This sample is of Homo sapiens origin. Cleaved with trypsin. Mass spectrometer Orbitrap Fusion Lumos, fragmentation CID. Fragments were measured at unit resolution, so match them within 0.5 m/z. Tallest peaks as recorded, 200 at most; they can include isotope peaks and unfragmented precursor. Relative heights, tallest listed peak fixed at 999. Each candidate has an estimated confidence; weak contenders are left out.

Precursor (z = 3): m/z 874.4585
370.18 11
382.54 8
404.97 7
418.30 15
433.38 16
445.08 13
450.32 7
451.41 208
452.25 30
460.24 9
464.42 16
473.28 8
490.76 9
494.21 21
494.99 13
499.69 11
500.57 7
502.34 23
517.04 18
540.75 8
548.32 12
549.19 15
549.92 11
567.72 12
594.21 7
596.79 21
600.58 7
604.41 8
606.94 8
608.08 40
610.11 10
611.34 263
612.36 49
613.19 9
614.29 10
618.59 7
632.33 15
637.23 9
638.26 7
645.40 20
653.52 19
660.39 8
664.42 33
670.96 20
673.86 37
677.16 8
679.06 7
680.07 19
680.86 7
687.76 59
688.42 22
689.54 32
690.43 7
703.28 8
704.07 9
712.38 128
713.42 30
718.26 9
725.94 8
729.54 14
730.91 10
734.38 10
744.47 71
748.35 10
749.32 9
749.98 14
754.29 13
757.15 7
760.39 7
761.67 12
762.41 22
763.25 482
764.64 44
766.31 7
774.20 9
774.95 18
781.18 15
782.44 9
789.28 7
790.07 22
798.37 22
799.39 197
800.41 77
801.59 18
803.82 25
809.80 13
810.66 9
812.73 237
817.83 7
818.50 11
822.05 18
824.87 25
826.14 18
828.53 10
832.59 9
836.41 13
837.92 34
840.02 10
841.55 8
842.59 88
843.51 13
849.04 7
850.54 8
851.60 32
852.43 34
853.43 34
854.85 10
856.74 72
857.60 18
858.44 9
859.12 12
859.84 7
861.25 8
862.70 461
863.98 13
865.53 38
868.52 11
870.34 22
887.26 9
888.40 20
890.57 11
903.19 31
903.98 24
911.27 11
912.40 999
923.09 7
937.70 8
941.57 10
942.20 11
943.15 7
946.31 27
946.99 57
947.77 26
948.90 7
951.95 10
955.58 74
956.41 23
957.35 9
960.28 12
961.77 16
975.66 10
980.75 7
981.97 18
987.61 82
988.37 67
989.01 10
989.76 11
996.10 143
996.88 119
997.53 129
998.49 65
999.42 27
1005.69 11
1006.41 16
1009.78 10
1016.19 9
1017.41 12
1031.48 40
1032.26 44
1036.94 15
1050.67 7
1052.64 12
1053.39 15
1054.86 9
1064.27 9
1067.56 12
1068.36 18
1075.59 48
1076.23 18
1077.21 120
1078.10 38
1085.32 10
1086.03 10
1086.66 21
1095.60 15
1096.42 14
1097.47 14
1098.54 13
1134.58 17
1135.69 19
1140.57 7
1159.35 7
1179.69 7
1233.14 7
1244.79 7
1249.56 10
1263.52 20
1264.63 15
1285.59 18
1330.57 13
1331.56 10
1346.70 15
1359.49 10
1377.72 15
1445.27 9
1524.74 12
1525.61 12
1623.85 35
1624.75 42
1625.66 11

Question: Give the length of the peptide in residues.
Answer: 18 residues.

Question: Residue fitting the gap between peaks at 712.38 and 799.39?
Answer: Taking the difference yields 87.01, in agreement with serine (S), residue mass 87.03.

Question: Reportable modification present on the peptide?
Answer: Yes. To be listed: a TMTpro tag on the N-terminus, carbamidomethylation on C17 and a TMTpro tag on K18.

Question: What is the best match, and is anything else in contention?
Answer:
  (+304.21)-QAQAGQVFENFVQASTC(+57.02)K(+304.21), probability 0.99

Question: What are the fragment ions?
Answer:
| m/z | ion |
|---|---|
| 912.40 | b14^2 |
| 763.25 | b11^2 |
| 611.34 | y2 |
| 812.73 | b12^2 |
| 451.41 | y1 |
| 799.39 | y4 |
| 712.38 | y3 |
| 1077.21 | b17-H2O^2 |
| 987.61 | b7 |
| 800.41 | y4+i |
| 955.58 | b15^2 |
| 744.47 | y10^2 |
| 612.36 | y2+i |
| 1624.75 | b12+i |
| 1623.85 | b12 |
| 853.43 | y5-NH3 |
| 852.43 | y5-H2O |
| 689.54 | b10^2 |
| 713.42 | y3+i |
| 452.25 | y1+i |
| 888.40 | b6 |
| 1263.52 | b9 |
| 1264.63 | b9+i |

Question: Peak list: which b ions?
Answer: b6, b7, b9, b10, b11, b12, b14 and b15.

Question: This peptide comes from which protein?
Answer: [F-actin]-monooxygenase MICAL2 (MICAL2, O94851), residues 9 to 26.

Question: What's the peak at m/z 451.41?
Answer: mz=451.41; ion=y1; description=the last residue (K), charge 1+